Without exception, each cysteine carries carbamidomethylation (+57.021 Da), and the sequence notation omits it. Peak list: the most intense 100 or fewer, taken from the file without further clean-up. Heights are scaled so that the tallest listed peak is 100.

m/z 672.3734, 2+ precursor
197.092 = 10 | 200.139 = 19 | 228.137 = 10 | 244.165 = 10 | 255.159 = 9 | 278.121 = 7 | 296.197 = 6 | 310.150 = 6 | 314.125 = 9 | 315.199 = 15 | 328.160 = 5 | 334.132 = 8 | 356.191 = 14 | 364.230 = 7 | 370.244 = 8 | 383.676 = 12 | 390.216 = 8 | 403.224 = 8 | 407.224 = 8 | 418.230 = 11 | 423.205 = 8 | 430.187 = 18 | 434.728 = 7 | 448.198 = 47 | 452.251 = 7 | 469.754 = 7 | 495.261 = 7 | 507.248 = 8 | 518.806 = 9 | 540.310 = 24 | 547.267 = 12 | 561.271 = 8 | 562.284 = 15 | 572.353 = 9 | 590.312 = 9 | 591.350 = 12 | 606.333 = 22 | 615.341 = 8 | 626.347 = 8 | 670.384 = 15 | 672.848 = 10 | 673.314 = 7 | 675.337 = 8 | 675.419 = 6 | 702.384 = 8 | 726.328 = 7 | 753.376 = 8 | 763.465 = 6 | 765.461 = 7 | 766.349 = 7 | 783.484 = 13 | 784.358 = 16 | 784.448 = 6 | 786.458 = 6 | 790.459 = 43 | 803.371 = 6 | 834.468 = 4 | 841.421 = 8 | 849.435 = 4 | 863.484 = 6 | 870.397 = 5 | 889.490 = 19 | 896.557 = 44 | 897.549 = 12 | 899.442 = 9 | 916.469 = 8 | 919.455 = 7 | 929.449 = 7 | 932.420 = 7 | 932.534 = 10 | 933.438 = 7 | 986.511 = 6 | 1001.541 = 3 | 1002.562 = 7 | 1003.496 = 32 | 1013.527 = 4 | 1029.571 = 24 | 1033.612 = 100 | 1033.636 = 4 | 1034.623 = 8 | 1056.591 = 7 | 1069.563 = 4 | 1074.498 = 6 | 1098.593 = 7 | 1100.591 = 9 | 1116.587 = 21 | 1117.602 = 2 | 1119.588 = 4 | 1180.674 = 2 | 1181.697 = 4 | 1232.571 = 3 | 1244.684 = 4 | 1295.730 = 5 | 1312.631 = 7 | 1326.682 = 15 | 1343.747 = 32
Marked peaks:
1033.612,y9
448.198,b3
896.557,y8
1343.747,p
1029.571,b8
430.187,b3-H2O
670.384,y6
315.199,y3
356.191,internal LNQ
783.484,y7
244.165,y2
590.312,b10-H2O^2
899.442,b7-NH3
1100.591,b9
1034.623,y9 isotope
916.469,b7
561.271,b4
1180.674,y10
Leading candidate: YFHLLNQIAPK 99%
Modified residues: none; Molecular formula: C65H98N16O15; Theoretical neutral mass: 1342.7398 Da; Neutral mass: 1342.732 Da; Termini: one end was not made by the enzyme; Order not shown by the fragments: N6-Q7, P10-K11

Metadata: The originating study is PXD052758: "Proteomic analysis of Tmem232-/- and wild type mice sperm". The sample was obtained from Mus musculus. The sample: material: sperm from caudal epididymis; time: 8 weeks old; multiplexed genotypes: Tmem232 knockout and wild type. The digesting enzyme was trypsin. Data acquired on timsTOF Pro. Fragment peaks have been charge-reduced to 1+ wherever their charge could be determined.